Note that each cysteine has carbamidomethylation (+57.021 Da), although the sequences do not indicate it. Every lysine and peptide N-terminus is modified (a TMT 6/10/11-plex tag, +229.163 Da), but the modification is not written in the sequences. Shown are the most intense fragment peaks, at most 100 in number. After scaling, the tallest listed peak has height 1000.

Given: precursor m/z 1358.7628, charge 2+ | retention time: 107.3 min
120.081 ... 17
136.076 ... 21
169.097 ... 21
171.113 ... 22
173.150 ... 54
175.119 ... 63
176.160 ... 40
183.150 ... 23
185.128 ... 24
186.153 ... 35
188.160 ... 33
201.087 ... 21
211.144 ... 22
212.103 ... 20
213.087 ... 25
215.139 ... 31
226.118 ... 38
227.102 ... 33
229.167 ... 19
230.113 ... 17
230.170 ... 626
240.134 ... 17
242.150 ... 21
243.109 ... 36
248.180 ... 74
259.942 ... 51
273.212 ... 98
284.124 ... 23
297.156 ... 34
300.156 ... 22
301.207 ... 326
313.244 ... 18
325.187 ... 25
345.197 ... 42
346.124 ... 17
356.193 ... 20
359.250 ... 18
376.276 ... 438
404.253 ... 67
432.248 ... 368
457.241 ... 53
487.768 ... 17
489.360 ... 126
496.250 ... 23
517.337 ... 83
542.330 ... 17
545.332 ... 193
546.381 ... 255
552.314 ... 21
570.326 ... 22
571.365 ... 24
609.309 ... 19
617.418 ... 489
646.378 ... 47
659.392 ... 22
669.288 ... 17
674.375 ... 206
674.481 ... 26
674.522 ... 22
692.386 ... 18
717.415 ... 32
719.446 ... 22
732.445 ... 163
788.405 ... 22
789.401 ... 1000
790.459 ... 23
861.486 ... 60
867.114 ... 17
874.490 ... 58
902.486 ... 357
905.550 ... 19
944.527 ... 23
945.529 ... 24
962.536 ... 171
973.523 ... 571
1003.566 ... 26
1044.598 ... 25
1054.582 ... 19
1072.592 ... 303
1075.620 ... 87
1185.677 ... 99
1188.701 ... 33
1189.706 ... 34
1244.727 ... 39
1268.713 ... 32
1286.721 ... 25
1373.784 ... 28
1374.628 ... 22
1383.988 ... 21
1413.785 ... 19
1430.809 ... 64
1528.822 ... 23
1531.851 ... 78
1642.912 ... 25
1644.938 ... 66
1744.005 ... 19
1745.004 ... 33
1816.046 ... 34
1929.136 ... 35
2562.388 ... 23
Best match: AMLEDIAVLTGGQLITEDAGLK (99%)
PTMs: only the fixed ones
Theoretical neutral mass: 2715.5134 Da
Observed mass: 2715.511 Da
Peaks accounted for: 171.113 [internal AV], 185.128 [internal IA], 215.139 [internal LT], 230.170 [intact tag], 242.150 [internal QL], 243.109 [internal GGQ], 273.212 [a1], 300.156 [internal DIA], 301.207 [b1], 346.124 [internal TED], 356.193 [internal GGQL], 359.250 [y1-NH3], 376.276 [y1], 404.253 [a2], 432.248 [b2], 489.360 [y2], 517.337 [a3], 545.332 [b3], 546.381 [y3], 617.418 [y4], 646.378 [a4], 674.375 [b4], 732.445 [y5], 789.401 [b5], 861.486 [y6], 874.490 [a6], 902.486 [b6], 944.527 [y7-H2O], 945.529 [a7], 962.536 [y7], 973.523 [b7], 1044.598 [a8], 1054.582 [b8-H2O], 1072.592 [b8], 1075.620 [y8], 1185.677 [b9], 1188.701 [y9], 1189.706 [y9 13C], 1268.713 [b10-H2O], 1286.721 [b10], 1373.784 [y11], 1413.785 [y12-NH3], 1430.809 [y12], 1528.822 [b13], 1531.851 [y13], 1644.938 [y14], 1744.005 [y15], 1745.004 [y15 13C]

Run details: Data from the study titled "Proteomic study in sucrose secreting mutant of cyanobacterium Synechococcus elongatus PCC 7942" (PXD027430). This sample is of Synechococcus elongatus PCC 7942 = FACHB-805 origin. Recorded for this sample: strain: PCC 7942. Proteolysis: trypsin. Instrument used: Q Exactive HF.